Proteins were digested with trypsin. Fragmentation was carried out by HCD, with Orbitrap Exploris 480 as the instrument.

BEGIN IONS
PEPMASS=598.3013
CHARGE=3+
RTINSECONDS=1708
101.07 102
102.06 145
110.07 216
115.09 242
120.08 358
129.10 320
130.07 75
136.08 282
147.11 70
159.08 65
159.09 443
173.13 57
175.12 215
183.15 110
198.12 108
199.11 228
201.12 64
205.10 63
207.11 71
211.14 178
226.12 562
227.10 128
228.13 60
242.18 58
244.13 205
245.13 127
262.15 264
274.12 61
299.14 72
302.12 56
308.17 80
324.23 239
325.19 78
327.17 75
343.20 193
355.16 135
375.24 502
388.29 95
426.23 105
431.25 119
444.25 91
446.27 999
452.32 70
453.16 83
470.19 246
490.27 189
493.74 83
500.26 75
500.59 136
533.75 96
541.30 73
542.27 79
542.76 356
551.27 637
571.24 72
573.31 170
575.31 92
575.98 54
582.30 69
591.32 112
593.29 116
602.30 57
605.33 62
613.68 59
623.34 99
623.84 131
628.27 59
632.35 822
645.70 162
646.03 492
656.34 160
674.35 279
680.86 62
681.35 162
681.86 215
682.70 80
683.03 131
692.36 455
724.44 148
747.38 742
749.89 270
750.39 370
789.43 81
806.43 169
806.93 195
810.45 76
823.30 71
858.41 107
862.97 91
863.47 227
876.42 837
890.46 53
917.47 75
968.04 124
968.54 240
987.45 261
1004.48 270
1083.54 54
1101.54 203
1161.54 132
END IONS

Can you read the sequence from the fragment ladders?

A precursor at m/z 598.3013 with charge 3+ means a neutral mass of 1791.882 Da.

Starting from water plus a proton (19.018), the y series reads from the C-terminus:
y1 175.12: +156.10 = R
y2 262.15: +87.03 = S
y3 375.24: +113.09 = L/I
y4 446.27: +71.03 = A
y5 632.35: +186.08 = W
y6 747.38: +115.03 = D
y7 876.42: +129.04 = E
y8 1004.48: +128.06 = Q
y9 1101.54: +97.06 = P
Last y ion to whole peptide (MH+): 691.35 = residues not identified by this step

Stepping through the b ions from the N-terminus, beginning from a proton (1.007):
b2 244.13: +243.12 = possibly D + K, or R + S
b3 343.20: +99.07 = V
b4 490.27: +147.07 = F
b5 591.32: +101.05 = T
b6 692.36: +101.04 = T
b8 917.47: +225.11 = possibly P + Q
b10 1161.54: +244.07 = possibly D + E, or M(+15.99) + P

Reading, N- to C-terminus: [gap 243.12]VFTTPQEDWALSR (unresolved stretches are given as masses). Leu and Ile weigh the same, so both are written L.

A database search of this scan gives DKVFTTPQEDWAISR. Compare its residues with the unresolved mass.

243.12 = DK (calculated 243.122)
The whole peptide comes to 1791.879 Da, against 1791.882 measured.

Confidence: 99%
Explained peaks: 101.07 imm(Q), 102.06 imm(E), 120.08 imm(F), 159.09 imm(W), 173.13 internal IS-CO, 175.12 y1, 199.11 internal TP, 201.12 internal IS, 226.12 b2-H2O, 227.10 b2-NH3, 244.13 b2, 245.13 y2-NH3, 262.15 y2, 274.12 internal DW-CO, 302.12 internal DW, 308.17 y5-NH3^2, 325.19 b3-H2O, 327.17 internal TPQ, 343.20 b3, 355.16 internal PQE, 375.24 y3, 446.27 y4, 470.19 internal PQED, 490.27 b4, 493.74 y8-H2O^2, 542.27 y9-H2O^2, 542.76 y9-NH3^2, 551.27 y9^2, 573.31 b5-H2O, 591.32 b5, 632.35 y5, 674.35 b6-H2O, 692.36 b6, 747.38 y6, 858.41 y7-H2O, 876.42 y7, 917.47 b8, 987.45 y8-NH3, 1004.48 y8, 1101.54 y9, 1161.54 b10